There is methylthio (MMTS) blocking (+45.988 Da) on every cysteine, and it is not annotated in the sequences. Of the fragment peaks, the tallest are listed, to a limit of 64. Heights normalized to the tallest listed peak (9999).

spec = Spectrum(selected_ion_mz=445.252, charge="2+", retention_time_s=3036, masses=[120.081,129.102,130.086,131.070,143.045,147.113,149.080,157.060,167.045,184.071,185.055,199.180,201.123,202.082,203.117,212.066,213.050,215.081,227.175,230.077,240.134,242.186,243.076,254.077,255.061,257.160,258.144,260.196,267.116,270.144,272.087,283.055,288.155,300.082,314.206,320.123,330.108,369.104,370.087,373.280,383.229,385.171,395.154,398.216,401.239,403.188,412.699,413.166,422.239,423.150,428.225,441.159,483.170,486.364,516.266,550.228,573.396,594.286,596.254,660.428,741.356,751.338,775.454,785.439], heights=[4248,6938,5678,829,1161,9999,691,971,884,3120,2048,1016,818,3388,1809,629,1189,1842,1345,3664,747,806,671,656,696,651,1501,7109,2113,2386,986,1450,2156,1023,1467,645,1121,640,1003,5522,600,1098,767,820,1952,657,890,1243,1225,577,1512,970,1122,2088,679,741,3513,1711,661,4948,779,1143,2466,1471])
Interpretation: NDSSILLK (99%)
Molecular formula: C38H68N10O14
Calculated monoisotopic mass: 888.4916 Da
Explained intensity: 59%
Backbone bonds with an ion: 7 of 7
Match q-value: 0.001
From protein: TATA element modulatory factor 1 TATA binding domain-containing protein (AXG93_3017s1040, A0A176WHG9)
Residues: 404-411
Taxon: Marchantia polymorpha
Residues whose order the peaks leave open: none
Fragment matches: 147.11 y1 | 260.20 y2 | 129.10 y1-18 | 130.09 y1-17 | 373.28 y3 | 660.43 y6 | 230.08 b2 | 573.40 y5 | 202.08 a2 | 775.45 y7 | 270.14 int. SSI-18 | 288.16 int. SSI | 486.36 y4 | 401.24 int. SSIL | 314.21 int. SIL | 227.18 int. IL | 213.05 b2-17 | 300.08 b3-17 | 199.18 int. IL-28 | 201.12 int. SI | 242.19 y2-18 | 212.07 b2-18

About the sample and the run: Source organism: Marchantia polymorpha. The peptides result from digestion with trypsin. Spectra were recorded on Orbitrap Exploris 480 using HCD fragmentation.